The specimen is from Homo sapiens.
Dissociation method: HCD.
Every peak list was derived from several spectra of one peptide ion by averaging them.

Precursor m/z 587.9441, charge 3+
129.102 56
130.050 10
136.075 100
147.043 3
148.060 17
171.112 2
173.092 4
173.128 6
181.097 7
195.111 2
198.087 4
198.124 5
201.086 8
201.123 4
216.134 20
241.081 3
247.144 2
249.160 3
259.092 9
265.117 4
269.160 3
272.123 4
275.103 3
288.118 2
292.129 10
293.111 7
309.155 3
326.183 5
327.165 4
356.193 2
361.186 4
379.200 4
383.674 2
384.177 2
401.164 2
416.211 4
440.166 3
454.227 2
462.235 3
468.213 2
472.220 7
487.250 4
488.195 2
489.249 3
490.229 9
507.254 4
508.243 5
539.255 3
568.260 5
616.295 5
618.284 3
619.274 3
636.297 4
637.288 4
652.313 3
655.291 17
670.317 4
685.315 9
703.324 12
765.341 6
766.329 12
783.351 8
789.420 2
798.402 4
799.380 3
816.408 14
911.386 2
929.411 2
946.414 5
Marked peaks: 130.050: y1-H2O, 136.075: imm. Y, 148.060: y1, 173.092: int(AE-CO), 173.128: int(SL-CO), 198.124: b2-H2O, 201.086: int(AE), 201.123: int(SL), 216.134: b2, 259.092: y2-H2O, 265.117: int(YE-CO), 269.160: b3-H2O, 272.123: int(AEA), 275.103: int(YE-H2O), 288.118: int(AES), 292.129: int(YQ), 293.111: int(YE), 361.186: int(SKY-H2O), 379.200: int(SKY), 401.164: int(AEAE), 416.211: b4, 440.166: y3, 487.250: b5, 507.254: int(YQSK), 508.243: int(SKYE), 568.260: y4, 616.295: b6, 655.291: y5, 685.315: b7-H2O, 703.324: b7, 765.341: y6-H2O, 766.329: y6-NH3, 783.351: y6, 798.402: b8-H2O, 799.380: b8-NH3, 816.408: b8, 946.414: y7
Best candidate: SKAEAESLYQSKYEE (prob. 0.99)
PTMs: none
Theoretical neutral mass: 1760.8105 Da
Share of listed intensity explained: 69%
Bond coverage: 11 of 14
Residues whose order the peaks leave open: S1-K2, A3-E4, Y13-E14